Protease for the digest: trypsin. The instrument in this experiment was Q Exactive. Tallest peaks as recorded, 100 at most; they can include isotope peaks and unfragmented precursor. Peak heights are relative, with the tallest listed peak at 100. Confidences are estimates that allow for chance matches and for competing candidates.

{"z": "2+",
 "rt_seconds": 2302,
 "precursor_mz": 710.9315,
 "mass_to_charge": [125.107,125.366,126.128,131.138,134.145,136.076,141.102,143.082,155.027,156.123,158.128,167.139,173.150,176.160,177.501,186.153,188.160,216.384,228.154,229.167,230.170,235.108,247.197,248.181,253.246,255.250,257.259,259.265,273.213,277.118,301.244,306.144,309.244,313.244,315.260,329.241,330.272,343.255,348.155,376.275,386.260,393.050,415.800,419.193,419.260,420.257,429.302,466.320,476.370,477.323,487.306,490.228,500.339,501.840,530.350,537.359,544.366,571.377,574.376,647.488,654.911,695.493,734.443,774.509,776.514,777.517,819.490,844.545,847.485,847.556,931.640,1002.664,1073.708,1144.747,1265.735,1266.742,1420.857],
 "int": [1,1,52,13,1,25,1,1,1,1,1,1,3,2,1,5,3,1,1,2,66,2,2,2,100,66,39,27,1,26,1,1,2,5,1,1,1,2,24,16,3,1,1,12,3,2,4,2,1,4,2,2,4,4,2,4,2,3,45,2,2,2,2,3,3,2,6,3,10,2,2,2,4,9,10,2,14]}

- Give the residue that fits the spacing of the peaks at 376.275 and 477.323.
  The separation is 101.048, consistent with threonine (T) at residue mass 101.048.

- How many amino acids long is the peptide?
  It has 9 residues.

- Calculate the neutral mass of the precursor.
  1419.848 Da, calculated as (m/z − 1.00728) × 2.

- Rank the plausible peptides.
  (ac)-AYAAAK(tmt)PTK(tmt)
Probability: 99%

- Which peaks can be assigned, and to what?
  230.170 (intact tag); 126.128 (tag reporter); 574.376 (y3); 277.118 (b2); 136.076 (imm(Y)); 348.155 (b3); 376.275 (y1); 1420.857 (parent); 131.138 (tag reporter); 419.193 (b4); 847.485 (b6); 1144.747 (y7); 819.490 (a6); 537.359 (y6^2); 477.323 (y2); 501.840 (y5^2); 1073.708 (y6); 500.339 (internal AAK(tmt)); 571.377 (internal AAAK(tmt)); 1002.664 (y5); 931.640 (y4); 466.320 (y4^2); 490.228 (b5); 306.144 (internal YAA)